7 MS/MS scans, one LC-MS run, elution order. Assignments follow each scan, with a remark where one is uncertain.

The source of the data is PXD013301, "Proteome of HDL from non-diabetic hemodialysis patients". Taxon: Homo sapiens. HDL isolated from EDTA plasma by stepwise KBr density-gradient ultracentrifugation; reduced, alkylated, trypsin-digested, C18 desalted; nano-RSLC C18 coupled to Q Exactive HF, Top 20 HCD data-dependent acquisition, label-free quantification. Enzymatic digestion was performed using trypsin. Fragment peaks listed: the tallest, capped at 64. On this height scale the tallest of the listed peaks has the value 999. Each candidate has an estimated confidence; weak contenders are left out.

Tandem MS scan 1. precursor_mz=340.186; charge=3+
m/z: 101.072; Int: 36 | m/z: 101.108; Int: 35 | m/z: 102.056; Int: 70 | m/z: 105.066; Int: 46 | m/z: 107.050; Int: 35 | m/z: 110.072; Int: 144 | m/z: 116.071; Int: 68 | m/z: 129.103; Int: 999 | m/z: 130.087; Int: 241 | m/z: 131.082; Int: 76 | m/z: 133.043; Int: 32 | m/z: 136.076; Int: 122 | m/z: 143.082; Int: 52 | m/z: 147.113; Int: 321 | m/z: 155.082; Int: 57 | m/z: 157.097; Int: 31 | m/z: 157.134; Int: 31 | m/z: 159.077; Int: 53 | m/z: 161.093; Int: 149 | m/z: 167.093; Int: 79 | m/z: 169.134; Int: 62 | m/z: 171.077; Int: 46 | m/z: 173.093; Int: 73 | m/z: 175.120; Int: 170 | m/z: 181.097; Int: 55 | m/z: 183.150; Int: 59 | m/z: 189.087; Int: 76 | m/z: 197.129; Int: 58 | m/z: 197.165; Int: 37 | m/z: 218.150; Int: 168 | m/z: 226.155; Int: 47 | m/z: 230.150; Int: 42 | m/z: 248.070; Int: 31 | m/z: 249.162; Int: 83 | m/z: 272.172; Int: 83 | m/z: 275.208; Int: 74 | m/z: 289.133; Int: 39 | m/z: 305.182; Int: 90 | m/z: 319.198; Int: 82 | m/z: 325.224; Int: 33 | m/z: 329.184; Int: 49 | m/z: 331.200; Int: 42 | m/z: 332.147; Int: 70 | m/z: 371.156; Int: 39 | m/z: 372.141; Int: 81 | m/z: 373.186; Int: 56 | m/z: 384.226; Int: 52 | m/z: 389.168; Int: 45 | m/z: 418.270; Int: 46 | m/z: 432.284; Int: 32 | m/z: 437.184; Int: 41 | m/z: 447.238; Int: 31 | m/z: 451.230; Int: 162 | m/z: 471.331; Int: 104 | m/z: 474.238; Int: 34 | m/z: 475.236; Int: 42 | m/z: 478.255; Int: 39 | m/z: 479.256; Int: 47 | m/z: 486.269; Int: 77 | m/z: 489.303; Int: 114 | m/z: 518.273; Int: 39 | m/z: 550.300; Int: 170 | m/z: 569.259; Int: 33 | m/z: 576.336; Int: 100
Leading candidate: (cam)-HHGPTITAK
Reliability: weak
Next best: HH(cam)GPTITAK [very weak]; H(cam)HGPTITAK [very weak]
The doubt is over which residue is modified.
Matched peaks under the best match:
101.108	immonium K
110.072	immonium H
129.103	y1-H2O
130.087	y1-NH3
147.113	y1
167.093	a1
218.150	y2
319.198	y3
332.147	b2
371.156	b3-H2O
389.168	b3
432.284	y4
569.259	b5-H2O

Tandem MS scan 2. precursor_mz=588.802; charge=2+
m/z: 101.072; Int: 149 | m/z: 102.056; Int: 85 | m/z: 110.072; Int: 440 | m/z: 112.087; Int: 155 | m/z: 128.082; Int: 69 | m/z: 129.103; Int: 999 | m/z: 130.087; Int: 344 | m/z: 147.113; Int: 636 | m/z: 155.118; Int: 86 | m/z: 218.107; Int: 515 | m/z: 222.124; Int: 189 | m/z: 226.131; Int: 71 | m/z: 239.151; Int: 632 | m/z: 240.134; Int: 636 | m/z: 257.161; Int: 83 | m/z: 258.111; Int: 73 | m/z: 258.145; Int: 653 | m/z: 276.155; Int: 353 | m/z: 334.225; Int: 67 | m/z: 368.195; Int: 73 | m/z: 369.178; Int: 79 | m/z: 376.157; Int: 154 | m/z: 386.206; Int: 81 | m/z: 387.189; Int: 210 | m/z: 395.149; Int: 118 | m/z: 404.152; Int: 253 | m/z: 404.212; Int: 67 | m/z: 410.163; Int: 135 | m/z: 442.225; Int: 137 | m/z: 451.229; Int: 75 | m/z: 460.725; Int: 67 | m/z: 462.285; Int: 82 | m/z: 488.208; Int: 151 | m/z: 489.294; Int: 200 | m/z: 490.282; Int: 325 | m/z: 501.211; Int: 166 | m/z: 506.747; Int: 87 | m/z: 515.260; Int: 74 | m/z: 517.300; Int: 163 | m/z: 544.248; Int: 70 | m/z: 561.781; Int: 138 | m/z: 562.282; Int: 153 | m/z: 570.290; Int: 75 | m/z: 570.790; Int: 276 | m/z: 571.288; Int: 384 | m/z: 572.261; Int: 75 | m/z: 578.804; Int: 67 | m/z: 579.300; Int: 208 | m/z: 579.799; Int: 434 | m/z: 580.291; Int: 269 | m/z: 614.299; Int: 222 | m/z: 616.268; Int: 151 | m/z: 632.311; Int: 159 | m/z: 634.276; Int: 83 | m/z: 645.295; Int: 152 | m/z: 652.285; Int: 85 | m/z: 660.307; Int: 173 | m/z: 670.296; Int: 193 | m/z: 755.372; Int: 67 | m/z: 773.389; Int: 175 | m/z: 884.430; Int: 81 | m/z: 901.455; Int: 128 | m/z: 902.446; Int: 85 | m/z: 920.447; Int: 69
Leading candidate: QKLHELQEK with an aluminium ion in place of three protons (+23.958 Da); the site is not settled
Reliability: strong
Next best: none
Matched peaks:
101.072	a1
102.056	immonium E
110.072	immonium H
129.103	y1-H2O
130.087	y1-NH3
147.113	y1
239.151	b2-H2O
240.134	b2-NH3
257.161	b2
258.111	internal QE
258.145	y2-H2O
276.155	y2
386.206	y3-H2O
387.189	y3-NH3
395.149	internal E(al)LQ
404.152	internal LHE(al)
404.212	y3
442.225	b7-H2O^2+
451.229	b7^2+
460.725	y7^2+
489.294	b4-H2O
490.282	b4-NH3
506.747	b8-H2O^2+
517.300	y4
579.799	precursor-H2O^2+
580.291	precursor-NH3^2+
632.311	a5
652.285	y5-H2O
660.307	b5
670.296	y5
755.372	b6-H2O
773.389	b6
884.430	b7-NH3
901.455	b7
920.447	y7

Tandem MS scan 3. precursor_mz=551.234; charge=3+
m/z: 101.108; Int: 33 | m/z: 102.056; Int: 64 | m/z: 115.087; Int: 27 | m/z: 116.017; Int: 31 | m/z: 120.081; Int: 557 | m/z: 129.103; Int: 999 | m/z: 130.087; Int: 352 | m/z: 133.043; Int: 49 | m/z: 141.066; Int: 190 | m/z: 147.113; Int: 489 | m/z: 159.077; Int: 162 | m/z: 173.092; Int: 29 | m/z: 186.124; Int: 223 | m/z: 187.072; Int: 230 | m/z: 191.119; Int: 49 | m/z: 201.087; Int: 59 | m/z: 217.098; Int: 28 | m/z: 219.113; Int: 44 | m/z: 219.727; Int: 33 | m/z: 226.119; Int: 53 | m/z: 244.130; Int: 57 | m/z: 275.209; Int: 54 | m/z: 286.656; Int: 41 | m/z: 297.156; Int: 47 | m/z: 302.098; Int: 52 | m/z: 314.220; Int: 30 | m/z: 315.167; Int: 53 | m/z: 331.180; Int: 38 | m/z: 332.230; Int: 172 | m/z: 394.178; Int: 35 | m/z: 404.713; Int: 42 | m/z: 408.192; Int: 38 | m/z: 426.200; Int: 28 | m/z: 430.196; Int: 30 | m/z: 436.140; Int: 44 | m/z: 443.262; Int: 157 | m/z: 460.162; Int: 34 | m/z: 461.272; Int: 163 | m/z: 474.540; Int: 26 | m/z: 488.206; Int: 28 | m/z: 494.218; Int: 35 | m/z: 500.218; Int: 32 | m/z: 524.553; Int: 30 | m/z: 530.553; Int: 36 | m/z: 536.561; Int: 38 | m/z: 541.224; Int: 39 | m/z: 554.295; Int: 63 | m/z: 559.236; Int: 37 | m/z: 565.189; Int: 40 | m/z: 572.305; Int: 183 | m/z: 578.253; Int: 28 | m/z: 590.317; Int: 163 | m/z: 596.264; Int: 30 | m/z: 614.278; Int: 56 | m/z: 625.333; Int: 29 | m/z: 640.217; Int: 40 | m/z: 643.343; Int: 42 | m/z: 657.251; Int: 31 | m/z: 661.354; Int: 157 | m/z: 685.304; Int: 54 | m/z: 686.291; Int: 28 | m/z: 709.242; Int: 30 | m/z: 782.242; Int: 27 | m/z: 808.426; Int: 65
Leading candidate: no reliable match

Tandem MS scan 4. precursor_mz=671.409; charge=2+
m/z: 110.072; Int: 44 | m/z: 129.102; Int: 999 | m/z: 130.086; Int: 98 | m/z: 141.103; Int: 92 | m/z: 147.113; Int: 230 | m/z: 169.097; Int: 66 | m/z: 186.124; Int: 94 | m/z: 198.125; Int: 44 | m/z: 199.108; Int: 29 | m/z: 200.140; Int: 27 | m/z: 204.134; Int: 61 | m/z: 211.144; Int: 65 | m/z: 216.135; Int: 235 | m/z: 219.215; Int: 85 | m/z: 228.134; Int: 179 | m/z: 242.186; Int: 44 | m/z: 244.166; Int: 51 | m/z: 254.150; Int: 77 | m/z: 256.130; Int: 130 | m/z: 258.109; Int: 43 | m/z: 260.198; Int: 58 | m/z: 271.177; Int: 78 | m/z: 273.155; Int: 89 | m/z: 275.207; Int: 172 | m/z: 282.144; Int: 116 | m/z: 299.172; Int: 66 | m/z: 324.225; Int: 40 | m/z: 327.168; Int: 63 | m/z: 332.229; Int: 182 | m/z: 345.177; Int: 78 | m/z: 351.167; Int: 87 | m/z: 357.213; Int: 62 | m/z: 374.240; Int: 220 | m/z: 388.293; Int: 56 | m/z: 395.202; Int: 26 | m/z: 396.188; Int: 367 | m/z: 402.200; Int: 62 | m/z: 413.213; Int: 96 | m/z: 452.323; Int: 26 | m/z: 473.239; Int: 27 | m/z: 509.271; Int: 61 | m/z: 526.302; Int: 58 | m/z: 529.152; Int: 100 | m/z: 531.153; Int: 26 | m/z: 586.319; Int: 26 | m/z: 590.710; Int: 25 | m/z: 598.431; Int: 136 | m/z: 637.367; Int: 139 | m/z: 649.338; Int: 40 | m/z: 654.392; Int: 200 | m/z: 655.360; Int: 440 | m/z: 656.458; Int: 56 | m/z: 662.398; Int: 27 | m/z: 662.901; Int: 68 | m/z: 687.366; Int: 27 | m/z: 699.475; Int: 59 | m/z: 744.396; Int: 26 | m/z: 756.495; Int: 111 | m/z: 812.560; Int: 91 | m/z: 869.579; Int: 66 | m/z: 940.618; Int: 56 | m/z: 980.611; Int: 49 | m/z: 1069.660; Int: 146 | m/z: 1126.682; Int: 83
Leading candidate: no confident match

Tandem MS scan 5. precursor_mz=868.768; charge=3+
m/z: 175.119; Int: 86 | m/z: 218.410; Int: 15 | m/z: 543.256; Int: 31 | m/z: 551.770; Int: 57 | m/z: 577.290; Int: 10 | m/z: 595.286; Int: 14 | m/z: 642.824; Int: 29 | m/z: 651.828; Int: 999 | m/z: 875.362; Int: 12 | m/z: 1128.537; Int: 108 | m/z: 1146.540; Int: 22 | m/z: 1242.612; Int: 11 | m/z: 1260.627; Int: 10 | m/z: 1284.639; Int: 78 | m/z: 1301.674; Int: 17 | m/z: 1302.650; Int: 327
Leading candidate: unidentified

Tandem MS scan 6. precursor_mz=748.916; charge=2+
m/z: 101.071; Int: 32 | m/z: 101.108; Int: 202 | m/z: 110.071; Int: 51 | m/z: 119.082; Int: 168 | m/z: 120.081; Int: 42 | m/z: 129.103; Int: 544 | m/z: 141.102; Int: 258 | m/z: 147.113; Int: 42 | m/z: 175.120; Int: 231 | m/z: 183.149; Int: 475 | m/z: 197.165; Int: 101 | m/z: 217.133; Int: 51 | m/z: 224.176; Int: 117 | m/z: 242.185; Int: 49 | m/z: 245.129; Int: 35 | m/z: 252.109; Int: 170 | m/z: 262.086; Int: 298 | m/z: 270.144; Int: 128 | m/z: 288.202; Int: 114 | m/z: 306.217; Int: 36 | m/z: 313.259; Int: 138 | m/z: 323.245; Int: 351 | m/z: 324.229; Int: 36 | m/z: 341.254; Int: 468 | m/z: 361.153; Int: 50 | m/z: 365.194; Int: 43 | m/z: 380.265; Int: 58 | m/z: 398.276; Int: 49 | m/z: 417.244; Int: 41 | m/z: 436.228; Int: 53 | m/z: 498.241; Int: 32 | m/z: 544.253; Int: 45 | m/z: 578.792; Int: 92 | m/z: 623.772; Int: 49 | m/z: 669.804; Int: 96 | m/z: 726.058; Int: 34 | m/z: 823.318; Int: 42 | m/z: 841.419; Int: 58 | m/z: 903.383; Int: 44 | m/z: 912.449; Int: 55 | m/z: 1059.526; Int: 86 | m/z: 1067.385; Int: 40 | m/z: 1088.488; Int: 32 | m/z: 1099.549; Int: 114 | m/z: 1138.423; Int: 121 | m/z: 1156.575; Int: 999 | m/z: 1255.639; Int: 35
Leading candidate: KLVPFATELH(cam)ER
Reliability: weak
Next best: KLVPFATELHE(cam)R [very weak]
The doubt is over which residue is modified.
Matched peaks under the best match:
101.108	a1
110.071	immonium H
120.081	immonium F
175.120	y1
217.133	internal PF-CO
224.176	b2-H2O
242.185	b2
245.129	internal PF
313.259	a3
323.245	b3-H2O
324.229	b3-NH3
341.254	b3
498.241	y3
578.792	y9^2+
841.419	y6
912.449	y7
1059.526	y8
1156.575	y9
1255.639	y10

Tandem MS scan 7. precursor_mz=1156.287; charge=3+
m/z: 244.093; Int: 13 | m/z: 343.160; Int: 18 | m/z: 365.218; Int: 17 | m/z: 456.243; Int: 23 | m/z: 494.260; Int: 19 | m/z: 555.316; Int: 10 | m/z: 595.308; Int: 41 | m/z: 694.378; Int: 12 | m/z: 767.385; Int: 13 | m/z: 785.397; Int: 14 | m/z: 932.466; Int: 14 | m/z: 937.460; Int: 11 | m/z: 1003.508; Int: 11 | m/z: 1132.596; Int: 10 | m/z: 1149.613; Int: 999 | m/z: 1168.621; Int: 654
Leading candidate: RLHKAQEAPGTNGSLVLATPGAGARPEPDSLQAR with an M+1 precursor
Reliability: very weak
Next best: EVNLVELALATNIPKGC(cam)AETAVRVHVSYLDGK [very weak]
More than one peptide fits the precursor and some of the fragments.
Matched peaks under the best match:
1149.613	b24^2+
1168.621	y10